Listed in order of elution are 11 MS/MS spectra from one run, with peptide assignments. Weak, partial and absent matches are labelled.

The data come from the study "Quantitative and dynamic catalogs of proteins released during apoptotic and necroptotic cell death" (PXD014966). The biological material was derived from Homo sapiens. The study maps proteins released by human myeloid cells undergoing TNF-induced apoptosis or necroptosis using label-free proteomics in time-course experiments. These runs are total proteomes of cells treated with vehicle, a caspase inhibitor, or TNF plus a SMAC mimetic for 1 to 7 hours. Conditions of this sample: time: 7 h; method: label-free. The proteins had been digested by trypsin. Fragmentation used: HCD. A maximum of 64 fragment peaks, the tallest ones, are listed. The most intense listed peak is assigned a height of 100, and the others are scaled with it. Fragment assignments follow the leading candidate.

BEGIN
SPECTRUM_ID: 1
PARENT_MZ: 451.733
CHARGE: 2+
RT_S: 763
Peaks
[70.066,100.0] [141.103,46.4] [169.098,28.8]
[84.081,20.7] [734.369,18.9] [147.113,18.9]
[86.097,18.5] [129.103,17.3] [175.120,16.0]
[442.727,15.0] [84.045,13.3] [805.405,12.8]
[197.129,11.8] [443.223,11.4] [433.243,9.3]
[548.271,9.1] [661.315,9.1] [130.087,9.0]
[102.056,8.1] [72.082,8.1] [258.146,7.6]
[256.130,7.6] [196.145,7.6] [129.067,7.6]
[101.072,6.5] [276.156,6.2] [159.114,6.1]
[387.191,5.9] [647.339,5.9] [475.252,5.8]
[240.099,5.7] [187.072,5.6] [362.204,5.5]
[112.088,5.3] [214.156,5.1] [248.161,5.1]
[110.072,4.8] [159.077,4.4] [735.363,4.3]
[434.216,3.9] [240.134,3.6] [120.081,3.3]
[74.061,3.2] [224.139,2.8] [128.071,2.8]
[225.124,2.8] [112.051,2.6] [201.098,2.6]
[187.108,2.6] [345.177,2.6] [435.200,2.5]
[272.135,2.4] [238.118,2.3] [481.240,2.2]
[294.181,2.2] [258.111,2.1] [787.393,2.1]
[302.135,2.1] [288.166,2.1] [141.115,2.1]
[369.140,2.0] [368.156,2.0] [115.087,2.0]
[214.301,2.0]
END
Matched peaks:
immonium P 70.07
immonium V 72.08
immonium T 74.06
immonium K-NH3 84.08
y1-H2O 129.10
y1-NH3 130.09
a2 141.10
y1 147.11
int AS 159.08
int SV-CO 159.11
b2 169.10
int DA 187.07
int SV 187.11
b3-H2O 238.12
int ASV-H2O 240.13
y2 248.16
b3 256.13
int ASV 258.15
int SVD 302.14
y3-NH3 345.18
y3 362.20
y4 433.24
precursor-H2O(2+) 442.73
precursor-NH3(2+) 443.22
y5 548.27
y6 647.34
y7 734.37
y8-H2O 787.39
y8 805.41
First choice: PASVDANTK
Est. probability: 99%
PTMs: none; Explained intensity: 68%; Bond coverage: 8 of 8

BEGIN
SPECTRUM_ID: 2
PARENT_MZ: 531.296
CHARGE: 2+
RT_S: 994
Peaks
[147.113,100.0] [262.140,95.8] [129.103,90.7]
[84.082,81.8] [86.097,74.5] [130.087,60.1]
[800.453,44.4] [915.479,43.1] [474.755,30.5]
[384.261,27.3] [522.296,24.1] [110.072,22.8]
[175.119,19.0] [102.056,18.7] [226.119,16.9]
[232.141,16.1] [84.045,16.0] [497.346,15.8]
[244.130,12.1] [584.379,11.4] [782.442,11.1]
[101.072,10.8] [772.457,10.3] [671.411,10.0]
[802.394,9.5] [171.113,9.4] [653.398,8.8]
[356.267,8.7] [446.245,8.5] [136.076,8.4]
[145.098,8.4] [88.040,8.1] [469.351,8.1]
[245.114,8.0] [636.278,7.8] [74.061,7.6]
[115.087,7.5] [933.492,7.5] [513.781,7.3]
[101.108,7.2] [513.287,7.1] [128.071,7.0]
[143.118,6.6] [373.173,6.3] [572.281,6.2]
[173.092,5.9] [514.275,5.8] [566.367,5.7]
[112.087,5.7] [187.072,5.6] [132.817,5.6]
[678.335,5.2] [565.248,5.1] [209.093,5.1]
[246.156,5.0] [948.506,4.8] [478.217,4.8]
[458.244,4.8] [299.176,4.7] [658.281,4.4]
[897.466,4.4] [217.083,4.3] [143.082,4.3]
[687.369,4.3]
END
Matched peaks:
immonium E-H2O 84.05
immonium K-NH3 84.08
immonium L/I 86.10
immonium D 88.04
immonium K 101.11
immonium E 102.06
y1-H2O 129.10
y1-NH3 130.09
a2 143.12
y1 147.11
b2 171.11
int SE 217.08
y2-H2O 244.13
y2-NH3 245.11
y2 262.14
a4 356.27
y3-H2O 373.17
b4 384.26
y8(2+) 446.25
b9(2+) 458.24
a5 469.35
y9(2+) 474.76
y4 478.22
b5 497.35
precursor-H2O(2+) 522.30
y5 565.25
b6-H2O 566.37
b6 584.38
b7-H2O 653.40
b7 671.41
y6 678.34
a8 772.46
b8-H2O 782.44
b8 800.45
b9-H2O 897.47
b9 915.48
y9 948.51
First choice: LGGK(+28.03)LSSEDK
Est. probability: 90%
PTMs: dimethylation on K4; Explained intensity: 80%; Bond coverage: 8 of 9

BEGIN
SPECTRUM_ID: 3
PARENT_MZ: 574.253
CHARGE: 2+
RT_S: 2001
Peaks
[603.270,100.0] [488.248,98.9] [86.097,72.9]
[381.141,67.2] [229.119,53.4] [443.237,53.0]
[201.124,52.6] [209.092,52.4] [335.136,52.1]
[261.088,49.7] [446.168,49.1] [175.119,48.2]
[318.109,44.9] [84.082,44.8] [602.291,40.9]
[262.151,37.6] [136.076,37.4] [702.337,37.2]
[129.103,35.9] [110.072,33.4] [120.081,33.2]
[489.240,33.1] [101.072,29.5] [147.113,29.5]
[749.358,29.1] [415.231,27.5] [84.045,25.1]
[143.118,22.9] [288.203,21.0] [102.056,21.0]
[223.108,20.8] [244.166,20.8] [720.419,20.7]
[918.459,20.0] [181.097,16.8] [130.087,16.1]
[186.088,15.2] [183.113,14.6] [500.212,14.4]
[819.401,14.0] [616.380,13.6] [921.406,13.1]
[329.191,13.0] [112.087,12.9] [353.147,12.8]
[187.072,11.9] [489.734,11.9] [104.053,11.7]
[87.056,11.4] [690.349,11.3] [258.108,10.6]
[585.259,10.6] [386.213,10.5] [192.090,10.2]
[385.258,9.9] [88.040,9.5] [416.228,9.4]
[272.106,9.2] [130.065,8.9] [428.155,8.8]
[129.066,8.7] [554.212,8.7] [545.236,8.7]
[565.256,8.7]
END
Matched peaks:
immonium Q-NH3 84.05
immonium Q 101.07
immonium R-NH3 112.09
immonium Y 136.08
y1 175.12
b2 261.09
b3 318.11
y3 329.19
y4 386.21
b4-H2O 428.16
y5 443.24
b4 446.17
b5 545.24
y6 603.27
y7 702.34
First choice: YN(-17.03)GQVC(+57.02)GGPGR
Est. probability: 60%
Other candidates: YNGQ(-17.03)VC(+57.02)GGPGR (10%)

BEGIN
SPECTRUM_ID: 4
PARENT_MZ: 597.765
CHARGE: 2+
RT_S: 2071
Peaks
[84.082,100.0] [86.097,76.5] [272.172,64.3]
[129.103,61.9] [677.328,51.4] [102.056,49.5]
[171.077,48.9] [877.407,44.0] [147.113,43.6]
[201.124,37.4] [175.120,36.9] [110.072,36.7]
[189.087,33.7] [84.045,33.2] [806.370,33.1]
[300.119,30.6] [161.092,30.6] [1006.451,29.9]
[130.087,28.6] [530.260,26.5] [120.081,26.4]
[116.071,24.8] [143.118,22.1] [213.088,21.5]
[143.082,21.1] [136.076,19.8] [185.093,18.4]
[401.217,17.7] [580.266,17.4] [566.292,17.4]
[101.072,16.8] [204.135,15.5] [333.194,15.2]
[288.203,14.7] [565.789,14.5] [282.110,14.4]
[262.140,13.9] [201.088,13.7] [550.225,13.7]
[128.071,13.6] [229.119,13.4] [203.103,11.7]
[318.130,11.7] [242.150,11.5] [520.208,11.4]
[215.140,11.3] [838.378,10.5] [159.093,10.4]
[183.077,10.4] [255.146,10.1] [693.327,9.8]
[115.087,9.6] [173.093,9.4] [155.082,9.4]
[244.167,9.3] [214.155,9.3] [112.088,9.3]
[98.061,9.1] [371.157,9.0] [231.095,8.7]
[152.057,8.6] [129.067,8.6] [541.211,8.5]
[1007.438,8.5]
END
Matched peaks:
immonium E-H2O 84.05
immonium E 102.06
immonium R-NH3 112.09
immonium F 120.08
a2 161.09
b2-H2O 171.08
y1 175.12
b2 189.09
y2-NH3 255.15
y2 272.17
b3-H2O 300.12
b3 318.13
b4-H2O 371.16
y3 401.22
y4 530.26
y5 677.33
y6 806.37
y7 877.41
y8 1006.45
First choice: STEAEFEEPR
Est. probability: 99%
PTMs: none; Explained intensity: 40%; Bond coverage: 8 of 9

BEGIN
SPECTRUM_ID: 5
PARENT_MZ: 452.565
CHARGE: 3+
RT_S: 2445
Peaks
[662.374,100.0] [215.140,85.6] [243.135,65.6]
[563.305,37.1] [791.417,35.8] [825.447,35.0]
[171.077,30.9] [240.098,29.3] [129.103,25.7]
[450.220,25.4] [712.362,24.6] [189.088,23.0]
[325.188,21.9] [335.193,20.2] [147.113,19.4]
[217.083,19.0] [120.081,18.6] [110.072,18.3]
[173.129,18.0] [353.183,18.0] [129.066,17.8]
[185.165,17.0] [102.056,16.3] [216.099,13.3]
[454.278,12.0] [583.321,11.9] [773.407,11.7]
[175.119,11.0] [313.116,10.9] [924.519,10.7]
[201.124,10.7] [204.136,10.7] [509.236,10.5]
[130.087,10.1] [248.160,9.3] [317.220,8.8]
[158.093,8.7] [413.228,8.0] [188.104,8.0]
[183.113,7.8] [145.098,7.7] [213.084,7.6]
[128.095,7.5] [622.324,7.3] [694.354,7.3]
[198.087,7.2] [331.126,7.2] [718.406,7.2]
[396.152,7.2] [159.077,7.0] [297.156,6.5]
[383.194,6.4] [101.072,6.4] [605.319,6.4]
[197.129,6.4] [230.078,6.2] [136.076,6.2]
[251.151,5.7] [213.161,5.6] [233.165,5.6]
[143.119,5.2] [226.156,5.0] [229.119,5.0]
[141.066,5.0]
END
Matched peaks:
immonium E 102.06
immonium H 110.07
y1-H2O 129.10
y1-NH3 130.09
y1 147.11
a2 189.09
y2 204.14
b2 217.08
b3-H2O 313.12
y3 317.22
b3 331.13
int EEH 396.15
y7(2+) 413.23
y4 454.28
int IEEH 509.24
y5 583.32
y6-H2O 694.35
y6 712.36
y7 825.45
y8 924.52
First choice: TDNTVIEEHLGK
Est. probability: 99%
PTMs: none; Explained intensity: 28%; Bond coverage: 10 of 11

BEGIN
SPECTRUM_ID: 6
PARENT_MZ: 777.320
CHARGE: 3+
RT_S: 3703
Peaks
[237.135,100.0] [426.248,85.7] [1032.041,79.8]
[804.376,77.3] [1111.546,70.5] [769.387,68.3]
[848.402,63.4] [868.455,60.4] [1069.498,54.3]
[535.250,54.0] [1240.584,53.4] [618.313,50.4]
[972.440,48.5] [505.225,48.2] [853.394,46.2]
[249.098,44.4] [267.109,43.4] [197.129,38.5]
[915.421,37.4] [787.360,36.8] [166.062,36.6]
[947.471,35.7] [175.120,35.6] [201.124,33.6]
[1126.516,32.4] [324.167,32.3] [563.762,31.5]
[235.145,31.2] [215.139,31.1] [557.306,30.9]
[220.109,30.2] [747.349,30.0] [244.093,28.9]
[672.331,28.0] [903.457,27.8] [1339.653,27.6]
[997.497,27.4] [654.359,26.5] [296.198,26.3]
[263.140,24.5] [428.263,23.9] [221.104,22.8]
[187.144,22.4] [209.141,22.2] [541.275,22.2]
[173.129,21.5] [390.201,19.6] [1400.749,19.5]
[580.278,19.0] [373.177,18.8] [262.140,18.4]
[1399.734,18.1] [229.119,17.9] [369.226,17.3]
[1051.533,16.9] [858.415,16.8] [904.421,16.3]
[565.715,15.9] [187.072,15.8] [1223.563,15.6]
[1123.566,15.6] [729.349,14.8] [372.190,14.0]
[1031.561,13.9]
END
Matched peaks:
a2 209.14
b2 237.14
y2 262.14
b3 324.17
y3-H2O 372.19
y3 390.20
y4 505.23
y5 618.31
y6-H2O 729.35
y6 747.35
y7 848.40
y8 947.47
First choice: VHSPSGALEEC(+57.02)YVTEIDQDK plus an iron(III) ion in place of three protons (+52.911 Da), site not determined
Est. probability: 40%

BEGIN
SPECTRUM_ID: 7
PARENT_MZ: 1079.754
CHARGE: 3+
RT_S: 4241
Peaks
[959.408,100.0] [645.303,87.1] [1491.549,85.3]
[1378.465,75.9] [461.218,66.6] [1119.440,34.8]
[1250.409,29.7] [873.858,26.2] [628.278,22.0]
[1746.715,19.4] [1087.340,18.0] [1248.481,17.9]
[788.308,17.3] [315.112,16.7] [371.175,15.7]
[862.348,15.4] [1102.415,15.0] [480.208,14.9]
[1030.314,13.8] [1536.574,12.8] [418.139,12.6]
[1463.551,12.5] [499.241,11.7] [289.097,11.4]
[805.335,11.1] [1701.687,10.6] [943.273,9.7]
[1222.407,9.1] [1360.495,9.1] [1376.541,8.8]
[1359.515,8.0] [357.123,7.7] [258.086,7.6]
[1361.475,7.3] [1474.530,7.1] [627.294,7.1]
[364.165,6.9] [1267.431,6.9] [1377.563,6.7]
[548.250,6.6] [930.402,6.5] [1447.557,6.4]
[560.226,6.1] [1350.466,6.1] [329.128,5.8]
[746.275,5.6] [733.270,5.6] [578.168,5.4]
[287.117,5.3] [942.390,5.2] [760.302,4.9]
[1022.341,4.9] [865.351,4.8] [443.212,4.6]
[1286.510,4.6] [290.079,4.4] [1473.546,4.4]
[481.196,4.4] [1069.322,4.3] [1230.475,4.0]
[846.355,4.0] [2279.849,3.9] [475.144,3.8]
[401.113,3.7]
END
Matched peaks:
int C(+57.02)Q 289.10
int C(+57.02)E 290.08
int C(+57.02)PG 315.11
a3 329.13
b3 357.12
y3 364.17
int PLC(+57.02) 371.18
int C(+57.02)QE 418.14
y4 461.22
int C(+57.02)PGC(+57.02) 475.14
y9(2+) 480.21
y5 548.25
y10(2+) 560.23
int C(+57.02)QEC(+57.02) 578.17
y6-H2O 627.29
y6-NH3 628.28
y6 645.30
b12(2+) 746.28
y7-NH3 788.31
y7 805.34
y8 862.35
y15-NH3(2+) 865.35
y15(2+) 873.86
y16(2+) 930.40
y9-NH3 942.39
y9 959.41
b8 1030.31
b9-H2O 1069.32
b9 1087.34
y10-NH3 1102.42
y10 1119.44
a10 1222.41
y11-H2O 1230.48
y11 1248.48
b10 1250.41
a11 1350.47
y12-NH3 1359.52
y12 1376.54
b11 1378.47
a12 1463.55
b12-H2O 1473.55
b12-NH3 1474.53
b12 1491.55
y13 1536.57
b14 1701.69
y15 1746.72
First choice: C(+57.02)N(-17.03)VC(+57.02)EC(+57.02)HSGYQLPLC(+57.02)QEC(+57.02)PGC(+57.02)PSPC(+57.02)GK
Est. probability: 70%

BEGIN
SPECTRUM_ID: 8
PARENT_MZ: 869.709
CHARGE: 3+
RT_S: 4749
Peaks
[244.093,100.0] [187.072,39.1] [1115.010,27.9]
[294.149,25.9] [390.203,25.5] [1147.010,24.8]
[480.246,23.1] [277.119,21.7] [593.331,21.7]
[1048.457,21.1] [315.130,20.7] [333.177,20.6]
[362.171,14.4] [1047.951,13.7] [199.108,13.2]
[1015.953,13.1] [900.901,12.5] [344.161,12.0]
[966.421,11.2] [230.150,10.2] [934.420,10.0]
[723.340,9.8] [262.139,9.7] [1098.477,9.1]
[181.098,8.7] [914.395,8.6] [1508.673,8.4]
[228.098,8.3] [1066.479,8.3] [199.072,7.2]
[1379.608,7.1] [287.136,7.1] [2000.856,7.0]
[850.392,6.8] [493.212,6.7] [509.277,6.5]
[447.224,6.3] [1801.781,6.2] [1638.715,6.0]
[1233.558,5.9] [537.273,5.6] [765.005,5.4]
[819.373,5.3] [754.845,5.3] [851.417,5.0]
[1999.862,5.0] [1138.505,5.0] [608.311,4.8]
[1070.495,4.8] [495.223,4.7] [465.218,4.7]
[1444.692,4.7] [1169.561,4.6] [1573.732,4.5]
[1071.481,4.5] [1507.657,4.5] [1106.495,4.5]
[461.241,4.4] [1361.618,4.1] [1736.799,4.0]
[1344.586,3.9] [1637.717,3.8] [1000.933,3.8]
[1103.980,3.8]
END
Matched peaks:
int PT-H2O 181.10
b2 187.07
int PT 199.11
y2-CH4SO 230.15
b3 244.09
y2-NH3 277.12
a4 287.14
y2 294.15
b4 315.13
int PTY-H2O 344.16
int PTY 362.17
int PTYM 493.21
b6-H2O 495.22
y12(2+) 754.85
y13(2+) 819.37
y8-CH4SO 850.39
y14(2+) 900.90
y8 914.40
y15-CH4SO(2+) 934.42
y15(2+) 966.42
y16-CH4SO(2+) 1015.95
y16(2+) 1047.95
y16(2+) 13C 1048.46
y17-CH4SO(2+) 1066.48
y9 1070.50
y17(2+) 1098.48
y18-CH4SO(2+) 1115.01
y18(2+) 1147.01
y10-CH4SO 1169.56
y10 1233.56
y11-NH3 1344.59
y11 1361.62
y12-CH4SO 1444.69
y12 1508.67
y13-CH4SO 1573.73
y13 1637.72
y13 13C 1638.72
y14-CH4SO 1736.80
First choice: DAGAPTYMYEFQYRPSFSSDM(+15.99)K
Est. probability: 99%
PTMs: oxidation on M21; Explained intensity: 70%; Bond coverage: 14 of 21

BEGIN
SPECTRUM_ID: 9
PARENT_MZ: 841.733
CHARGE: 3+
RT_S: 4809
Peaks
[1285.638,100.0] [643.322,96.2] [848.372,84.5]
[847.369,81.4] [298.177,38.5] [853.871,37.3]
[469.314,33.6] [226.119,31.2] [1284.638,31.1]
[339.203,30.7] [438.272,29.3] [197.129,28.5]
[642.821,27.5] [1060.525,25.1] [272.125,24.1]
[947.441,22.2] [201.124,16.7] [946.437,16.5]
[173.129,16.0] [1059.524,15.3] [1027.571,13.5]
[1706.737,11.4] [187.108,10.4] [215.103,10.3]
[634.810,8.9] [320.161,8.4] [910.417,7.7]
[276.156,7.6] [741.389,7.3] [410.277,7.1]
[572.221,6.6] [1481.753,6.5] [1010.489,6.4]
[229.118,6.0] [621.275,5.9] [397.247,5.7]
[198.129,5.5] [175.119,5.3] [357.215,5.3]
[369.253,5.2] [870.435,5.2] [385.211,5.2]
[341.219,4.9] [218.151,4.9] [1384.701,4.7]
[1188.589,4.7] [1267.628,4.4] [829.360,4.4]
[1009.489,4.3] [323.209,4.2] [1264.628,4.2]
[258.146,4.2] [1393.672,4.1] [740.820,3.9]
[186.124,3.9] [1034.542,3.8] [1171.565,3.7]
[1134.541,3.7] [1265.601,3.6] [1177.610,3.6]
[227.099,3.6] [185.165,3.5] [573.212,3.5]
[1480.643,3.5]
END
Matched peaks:
a2 187.11
y2-NH3 201.12
b2 215.10
y2 218.15
b3 272.13
a4 357.22
b4 385.21
y13(2+) 740.82
y15(2+) 853.87
y8 870.44
y16(2+) 910.42
y10 1134.54
y13 1480.64
y15 1706.74
First choice: DVGLYGVIPEC(+57.02)GETYHSDLAEAK
Est. probability: 90%
PTMs: carbamidomethylation on C11; Explained intensity: 14%; Bond coverage: 9 of 22

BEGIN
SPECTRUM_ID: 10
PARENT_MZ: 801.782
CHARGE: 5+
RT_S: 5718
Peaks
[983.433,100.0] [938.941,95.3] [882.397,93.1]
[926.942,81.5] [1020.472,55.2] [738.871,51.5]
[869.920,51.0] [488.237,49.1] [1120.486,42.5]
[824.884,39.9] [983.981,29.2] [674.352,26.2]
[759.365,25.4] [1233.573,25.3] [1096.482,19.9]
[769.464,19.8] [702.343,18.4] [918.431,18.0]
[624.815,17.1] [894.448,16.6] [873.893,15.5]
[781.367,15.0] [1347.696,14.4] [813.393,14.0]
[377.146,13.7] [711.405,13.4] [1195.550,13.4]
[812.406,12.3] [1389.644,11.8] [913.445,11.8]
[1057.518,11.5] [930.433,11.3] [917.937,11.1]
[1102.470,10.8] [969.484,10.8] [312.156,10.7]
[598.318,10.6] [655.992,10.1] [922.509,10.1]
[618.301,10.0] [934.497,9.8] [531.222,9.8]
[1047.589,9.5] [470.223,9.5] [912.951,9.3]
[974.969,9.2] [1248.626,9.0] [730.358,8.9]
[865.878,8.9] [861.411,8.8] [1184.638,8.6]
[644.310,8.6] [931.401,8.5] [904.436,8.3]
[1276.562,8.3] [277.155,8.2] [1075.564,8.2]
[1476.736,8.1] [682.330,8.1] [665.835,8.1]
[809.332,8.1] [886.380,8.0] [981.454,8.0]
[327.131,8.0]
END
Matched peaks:
int LY 277.16
int PVD 312.16
int PND 327.13
int FDN 377.15
y4-H2O 470.22
y4 488.24
int PVDASK 598.32
b12(2+) 624.82
b13-NH3(2+) 665.84
b13(2+) 674.35
y12(2+) 702.34
b7 711.41
b14-NH3(2+) 730.36
b14(2+) 738.87
y13(2+) 759.37
b15(2+) 812.41
y14(2+) 824.88
b16-NH3(2+) 861.41
b16(2+) 869.92
y15-NH3(2+) 873.89
y15(2+) 882.40
y7 886.38
b17-H2O(2+) 917.94
b17-NH3(2+) 918.43
b9 922.51
b17(2+) 926.94
y16-NH3(2+) 930.43
y16(2+) 938.94
b18-NH3(2+) 974.97
y8 983.43
y17(2+) 1020.47
y9-H2O 1102.47
y9 1120.49
y10 1233.57
b12 1248.63
b13 1347.70
b14 1476.74
First choice: IPVDASKPNPNDVEFDNLYLDMNGIIHPC(+57.02)THPEDK
Est. probability: 99%
PTMs: carbamidomethylation on C29; Explained intensity: 76%; Bond coverage: 19 of 34

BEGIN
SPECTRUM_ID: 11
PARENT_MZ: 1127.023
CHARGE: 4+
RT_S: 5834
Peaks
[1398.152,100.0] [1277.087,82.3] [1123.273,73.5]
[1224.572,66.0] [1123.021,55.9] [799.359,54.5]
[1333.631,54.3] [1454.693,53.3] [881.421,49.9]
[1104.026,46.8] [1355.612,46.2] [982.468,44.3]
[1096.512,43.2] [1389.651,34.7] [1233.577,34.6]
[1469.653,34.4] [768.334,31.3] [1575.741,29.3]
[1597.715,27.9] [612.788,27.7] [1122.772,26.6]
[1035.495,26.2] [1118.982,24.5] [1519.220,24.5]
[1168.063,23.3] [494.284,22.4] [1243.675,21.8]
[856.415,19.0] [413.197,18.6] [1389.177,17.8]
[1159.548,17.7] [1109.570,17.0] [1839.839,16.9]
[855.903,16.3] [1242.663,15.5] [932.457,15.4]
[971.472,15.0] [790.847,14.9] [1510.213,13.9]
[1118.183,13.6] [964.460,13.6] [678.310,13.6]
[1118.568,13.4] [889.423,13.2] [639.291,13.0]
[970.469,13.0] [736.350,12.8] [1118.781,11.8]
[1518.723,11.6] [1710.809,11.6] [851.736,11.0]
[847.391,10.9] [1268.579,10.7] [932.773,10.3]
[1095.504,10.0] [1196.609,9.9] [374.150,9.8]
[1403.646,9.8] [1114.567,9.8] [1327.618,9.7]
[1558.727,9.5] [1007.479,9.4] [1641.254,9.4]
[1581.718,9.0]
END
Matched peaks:
int NQM 374.15
b3 413.20
y3 494.28
b10(2+) 612.79
b5 639.29
b11(2+) 678.31
y17(3+) 736.35
b6 768.33
b13-NH3(2+) 790.85
b13(2+) 799.36
b14-NH3(2+) 847.39
y20(3+) 851.74
b14(2+) 855.90
b7 881.42
y21(3+) 889.42
b8-H2O 964.46
b8 982.47
y16(2+) 1035.50
y17-NH3(2+) 1095.50
b9 1096.51
y17(2+) 1104.03
precursor-NH3(4+) 1122.77
precursor-NH3(4+) 13C 1123.02
precursor-NH3(4+) 13C2 1123.27
y18-NH3(2+) 1159.55
y18(2+) 1168.06
b10 1224.57
y19(2+) 1233.58
y20-NH3(2+) 1268.58
y20(2+) 1277.09
a11 1327.62
y21(2+) 1333.63
b11 1355.61
y22-NH3(2+) 1389.65
y22(2+) 1398.15
b23(2+) 1403.65
y23(2+) 1454.69
b12 1469.65
y24-NH3(2+) 1510.21
y24(2+) 1518.72
y24(2+) 13C 1519.22
y25(2+) 1575.74
b13 1597.72
y26(2+) 1641.25
b14 1710.81
b15 1839.84
First choice: C(+39.99)LRPEELTNQMNQIEISMQHEQLEESFQELVEDYRR
Est. probability: 70%